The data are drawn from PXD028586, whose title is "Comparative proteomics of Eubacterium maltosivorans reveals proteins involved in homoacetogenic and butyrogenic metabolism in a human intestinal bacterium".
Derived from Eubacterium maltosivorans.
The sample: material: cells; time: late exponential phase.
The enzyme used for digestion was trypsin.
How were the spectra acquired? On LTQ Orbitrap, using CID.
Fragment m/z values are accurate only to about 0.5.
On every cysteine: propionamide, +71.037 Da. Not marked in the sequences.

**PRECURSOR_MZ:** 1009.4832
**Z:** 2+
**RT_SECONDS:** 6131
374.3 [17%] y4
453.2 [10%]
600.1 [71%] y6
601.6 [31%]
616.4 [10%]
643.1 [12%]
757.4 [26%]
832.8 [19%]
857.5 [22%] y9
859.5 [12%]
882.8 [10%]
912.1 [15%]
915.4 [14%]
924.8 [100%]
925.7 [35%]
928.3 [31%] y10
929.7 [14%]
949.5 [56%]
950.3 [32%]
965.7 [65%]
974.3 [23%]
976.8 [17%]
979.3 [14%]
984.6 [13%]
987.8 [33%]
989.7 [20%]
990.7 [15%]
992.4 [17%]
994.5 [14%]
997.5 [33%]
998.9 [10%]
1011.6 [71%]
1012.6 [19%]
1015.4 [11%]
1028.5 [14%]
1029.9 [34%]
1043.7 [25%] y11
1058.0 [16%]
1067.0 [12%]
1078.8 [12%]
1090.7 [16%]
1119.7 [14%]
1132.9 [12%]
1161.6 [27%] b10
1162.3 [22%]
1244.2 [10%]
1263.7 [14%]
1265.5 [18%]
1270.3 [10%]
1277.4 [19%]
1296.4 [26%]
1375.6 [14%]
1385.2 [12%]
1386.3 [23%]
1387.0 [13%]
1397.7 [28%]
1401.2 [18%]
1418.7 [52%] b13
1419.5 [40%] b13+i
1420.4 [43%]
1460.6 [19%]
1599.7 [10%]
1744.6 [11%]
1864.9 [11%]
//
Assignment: CDIIDCAVDATGVPEVGAK (90%)
Mods: only the fixed ones
Molecular formula: C84H140N22O31S2
Calculated monoisotopic mass: 2016.9496 Da
Intensity explained: 19%
Measured neutral mass: 2016.952 Da
Order not shown by the fragments: C1-V8, T11-V13, P14-E15, V16-K19